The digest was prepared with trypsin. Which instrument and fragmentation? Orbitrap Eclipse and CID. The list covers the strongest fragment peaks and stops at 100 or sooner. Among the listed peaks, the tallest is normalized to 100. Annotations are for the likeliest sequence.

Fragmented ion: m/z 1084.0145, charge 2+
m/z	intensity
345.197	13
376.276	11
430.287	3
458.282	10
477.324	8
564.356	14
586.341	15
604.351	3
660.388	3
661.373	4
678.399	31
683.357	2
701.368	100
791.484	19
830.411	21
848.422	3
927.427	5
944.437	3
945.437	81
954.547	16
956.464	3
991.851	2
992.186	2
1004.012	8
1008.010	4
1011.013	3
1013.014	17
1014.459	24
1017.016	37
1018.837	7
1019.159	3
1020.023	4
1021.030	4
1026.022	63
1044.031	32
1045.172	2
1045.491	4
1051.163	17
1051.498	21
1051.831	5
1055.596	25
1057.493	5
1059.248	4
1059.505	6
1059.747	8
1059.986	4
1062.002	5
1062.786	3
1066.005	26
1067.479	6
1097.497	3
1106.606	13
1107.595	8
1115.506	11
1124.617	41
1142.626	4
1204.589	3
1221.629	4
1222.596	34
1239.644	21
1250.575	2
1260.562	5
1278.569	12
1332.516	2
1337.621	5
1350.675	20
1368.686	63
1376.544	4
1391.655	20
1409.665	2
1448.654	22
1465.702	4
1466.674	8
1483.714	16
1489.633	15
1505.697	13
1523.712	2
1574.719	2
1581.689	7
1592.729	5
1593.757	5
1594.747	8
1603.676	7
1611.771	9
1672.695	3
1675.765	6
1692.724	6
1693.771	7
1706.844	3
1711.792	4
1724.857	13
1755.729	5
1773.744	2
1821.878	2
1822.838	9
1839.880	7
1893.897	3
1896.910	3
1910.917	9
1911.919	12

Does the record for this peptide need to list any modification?
Yes (a TMT 6/10/11-plex tag on the N-terminus, phosphorylation on S7 and a TMT 6/10/11-plex tag on K14).

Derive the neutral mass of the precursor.
2166.014 Da, the result of (m/z minus 1.00728) times 2.

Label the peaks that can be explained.
376.276 -> y1, 477.324 -> y2, 564.356 -> y3, 678.399 -> y4, 791.484 -> y5, 954.547 -> y6, 1055.596 -> y7, 1222.596 -> y8, 1337.621 -> y9, 1466.674 -> y10, 1581.689 -> y11, 1822.838 -> y13, 345.197 -> b1, 458.282 -> b2, 586.341 -> b3, 701.368 -> b4, 830.411 -> b5, 945.437 -> b6, 1376.544 -> b9, 1489.633 -> b10, 1603.676 -> b11, 660.388 -> y4-18, 661.373 -> y4-17, 1124.617 -> y8-98, 1204.589 -> y8-18, 1239.644 -> y9-98, 1368.686 -> y10-98, 1448.654 -> y10-18, 1483.714 -> y11-98, 1611.771 -> y12-98, 1692.724 -> y12-17, 1724.857 -> y13-98, 683.357 -> b4-18, 927.427 -> b6-18, 1014.459 -> b7-98, 1115.506 -> b8-98, 1278.569 -> b9-98, 1391.655 -> b10-98, 1505.697 -> b11-98, 1592.729 -> b12-98, 1672.695 -> b12-18, 1693.771 -> b13-98, 1773.744 -> b13-18, 430.287 -> a2

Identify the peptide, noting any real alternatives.
(+229.16)-DIQDEDS(+79.97)TYINSTK(+229.16) (very likely)

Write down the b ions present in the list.
b1, b2, b3, b4, b5, b6, b9, b10 and b11.

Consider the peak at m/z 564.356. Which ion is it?
That peak, m/z 564.356, is y3: the last 3 residues (STK), charge 1+.